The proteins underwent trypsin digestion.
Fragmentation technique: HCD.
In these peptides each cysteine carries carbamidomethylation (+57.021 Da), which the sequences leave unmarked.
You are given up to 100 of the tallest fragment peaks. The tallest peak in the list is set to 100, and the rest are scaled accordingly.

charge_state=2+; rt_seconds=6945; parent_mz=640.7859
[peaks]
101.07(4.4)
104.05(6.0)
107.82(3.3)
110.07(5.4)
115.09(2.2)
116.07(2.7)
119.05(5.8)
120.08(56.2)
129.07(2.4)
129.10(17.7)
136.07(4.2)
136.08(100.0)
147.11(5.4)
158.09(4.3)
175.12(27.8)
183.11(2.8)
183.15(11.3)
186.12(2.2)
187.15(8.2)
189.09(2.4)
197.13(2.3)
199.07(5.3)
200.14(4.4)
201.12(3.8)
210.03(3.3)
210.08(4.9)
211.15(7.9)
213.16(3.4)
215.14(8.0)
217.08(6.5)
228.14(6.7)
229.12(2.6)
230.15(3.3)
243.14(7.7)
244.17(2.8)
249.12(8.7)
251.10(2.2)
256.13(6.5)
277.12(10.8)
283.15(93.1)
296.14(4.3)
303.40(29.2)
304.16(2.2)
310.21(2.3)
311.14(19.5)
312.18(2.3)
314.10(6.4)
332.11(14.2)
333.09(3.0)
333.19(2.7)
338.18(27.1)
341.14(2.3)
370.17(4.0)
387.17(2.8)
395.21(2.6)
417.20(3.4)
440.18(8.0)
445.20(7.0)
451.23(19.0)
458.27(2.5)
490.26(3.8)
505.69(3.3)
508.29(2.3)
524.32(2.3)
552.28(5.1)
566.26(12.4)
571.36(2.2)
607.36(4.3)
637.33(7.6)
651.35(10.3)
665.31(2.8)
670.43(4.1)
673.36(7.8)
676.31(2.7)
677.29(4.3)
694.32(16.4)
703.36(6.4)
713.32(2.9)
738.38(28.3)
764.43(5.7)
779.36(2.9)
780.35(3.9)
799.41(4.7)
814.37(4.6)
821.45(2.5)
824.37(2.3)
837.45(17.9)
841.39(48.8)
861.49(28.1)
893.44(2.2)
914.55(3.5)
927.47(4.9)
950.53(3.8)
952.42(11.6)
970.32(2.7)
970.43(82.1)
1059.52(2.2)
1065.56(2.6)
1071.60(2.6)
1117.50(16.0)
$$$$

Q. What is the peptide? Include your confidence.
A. YFEFQDFER (confidence 99%)

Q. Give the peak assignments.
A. 101.07 is imm. Q | 120.08 is imm. F | 136.08 is imm. Y | 158.09 is y1-17 | 175.12 is y1 | 249.12 is internal-FE-28 | 277.12 is internal-FE | 283.15 is a2 | 304.16 is y2 | 311.14 is b2 | 440.18 is b3 | 451.23 is y3 | 566.26 is y4 | 676.31 is y5-18 | 677.29 is y5-17 | 694.32 is y5 | 824.37 is y6-17 | 841.39 is y6 | 952.42 is y7-18 | 970.43 is y7 | 1117.50 is y8